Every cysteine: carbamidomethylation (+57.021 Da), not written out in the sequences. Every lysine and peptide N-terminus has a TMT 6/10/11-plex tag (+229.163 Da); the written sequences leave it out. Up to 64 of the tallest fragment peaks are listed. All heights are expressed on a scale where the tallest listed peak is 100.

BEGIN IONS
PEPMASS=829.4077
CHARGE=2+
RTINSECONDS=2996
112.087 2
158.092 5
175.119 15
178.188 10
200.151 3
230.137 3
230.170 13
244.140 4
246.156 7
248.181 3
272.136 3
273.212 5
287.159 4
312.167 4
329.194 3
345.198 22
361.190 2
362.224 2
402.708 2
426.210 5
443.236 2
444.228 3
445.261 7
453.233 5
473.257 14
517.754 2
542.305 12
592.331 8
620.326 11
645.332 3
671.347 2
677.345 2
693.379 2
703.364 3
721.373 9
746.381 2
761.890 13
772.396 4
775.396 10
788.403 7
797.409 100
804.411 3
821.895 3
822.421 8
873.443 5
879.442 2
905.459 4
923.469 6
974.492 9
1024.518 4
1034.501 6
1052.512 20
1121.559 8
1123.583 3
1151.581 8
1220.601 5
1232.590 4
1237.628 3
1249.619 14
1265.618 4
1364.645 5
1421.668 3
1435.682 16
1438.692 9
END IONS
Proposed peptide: DQFTTTEVNM[Oxidation]AR
Chance of being right: 0.99
Precursor mass error: +1.7 ppm; Explained intensity: 71%; Protein: Prefoldin subunit 3 (VBP1, P61758); Position in protein: 167-178; Neutral mass: 1656.801 Da; Order not shown by the fragments: none
Ion assignments: [(175.119, "y1"), (246.156, "y2"), (345.198, "b1"), (473.257, "b2"), (620.326, "b3"), (721.373, "b4"), (822.421, "b5"), (923.469, "b6"), (1052.512, "b7"), (1151.581, "b8"), (1265.618, "b9"), (158.092, "y1-NH3"), (329.194, "y3-CH4SO"), (443.236, "y4-CH4SO"), (542.305, "y5-CH4SO"), (671.347, "y6-CH4SO"), (772.396, "y7-CH4SO"), (873.443, "y8-CH4SO"), (974.492, "y9-CH4SO"), (1121.559, "y10-CH4SO"), (1249.619, "y11-CH4SO"), (703.364, "b4-H2O"), (804.411, "b5-H2O"), (905.459, "b6-H2O"), (1034.501, "b7-H2O"), (445.261, "a2"), (592.331, "a3"), (693.379, "a4"), (1024.518, "a7"), (1123.583, "a8"), (1237.628, "a9"), (797.409, "p-CH4SO++"), (112.087, "immonium R-NH3"), (230.170, "cleaved tag")]

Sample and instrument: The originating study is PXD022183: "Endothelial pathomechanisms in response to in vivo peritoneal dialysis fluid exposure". The sample was sourced from Homo sapiens. Micro-dissected arteriolar rings lysed in urea/thiourea/CHAPS buffer, FASP tryptic digestion, TMT 10-plex labelling, pooled, high-pH reverse-phase offline fractionation, low-pH nano-LC-MS/MS with data-dependent top-15 HCD on Orbitrap. Digested with trypsin. Instrument used: Q Exactive. Fragmentation used: HCD.